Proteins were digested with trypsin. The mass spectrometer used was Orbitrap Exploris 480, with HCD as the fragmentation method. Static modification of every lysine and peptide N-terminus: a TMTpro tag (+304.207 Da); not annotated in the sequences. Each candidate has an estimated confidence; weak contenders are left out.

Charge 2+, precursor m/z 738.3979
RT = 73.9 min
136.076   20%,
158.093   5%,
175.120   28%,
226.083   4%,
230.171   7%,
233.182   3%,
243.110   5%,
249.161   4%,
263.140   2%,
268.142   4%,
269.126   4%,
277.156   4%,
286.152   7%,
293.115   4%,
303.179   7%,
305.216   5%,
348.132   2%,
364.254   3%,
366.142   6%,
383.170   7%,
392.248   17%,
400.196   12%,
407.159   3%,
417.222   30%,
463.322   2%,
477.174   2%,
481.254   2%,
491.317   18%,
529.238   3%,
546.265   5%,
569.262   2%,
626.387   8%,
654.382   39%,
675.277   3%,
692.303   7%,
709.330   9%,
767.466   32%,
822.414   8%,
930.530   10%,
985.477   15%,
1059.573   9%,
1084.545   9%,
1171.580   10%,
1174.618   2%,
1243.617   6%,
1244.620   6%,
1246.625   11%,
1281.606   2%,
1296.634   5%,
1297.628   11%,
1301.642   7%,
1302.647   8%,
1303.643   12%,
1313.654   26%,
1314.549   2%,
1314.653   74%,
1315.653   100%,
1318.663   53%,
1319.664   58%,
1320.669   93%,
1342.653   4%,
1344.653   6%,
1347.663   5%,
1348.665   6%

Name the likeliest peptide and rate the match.
#1 SVYIYENQR | 0.99

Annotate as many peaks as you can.
ion	m/z
y1	175.12
y2	303.18
y3	417.22
y4	546.27
y5	709.33
y6	822.41
y7	985.48
y8	1084.55
b1	392.25
b2	491.32
b3	654.38
b4	767.47
b5	930.53
b6	1059.57
y1-NH3	158.09
y2-NH3	286.15
y3-NH3	400.20
y4-NH3	529.24
y5-NH3	692.30
a1	364.25
a2	463.32
a3	626.39
int(YEN)	407.16
int(YIYE)	569.26
imm. Y	136.08
intact tag	305.22

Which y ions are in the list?
y1, y2, y3, y4, y5, y6, y7 and y8.

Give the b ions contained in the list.
b1, b2, b3, b4, b5 and b6.

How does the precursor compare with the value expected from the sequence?
From the calculated m/z, 738.3943, an error of +4.9 ppm follows.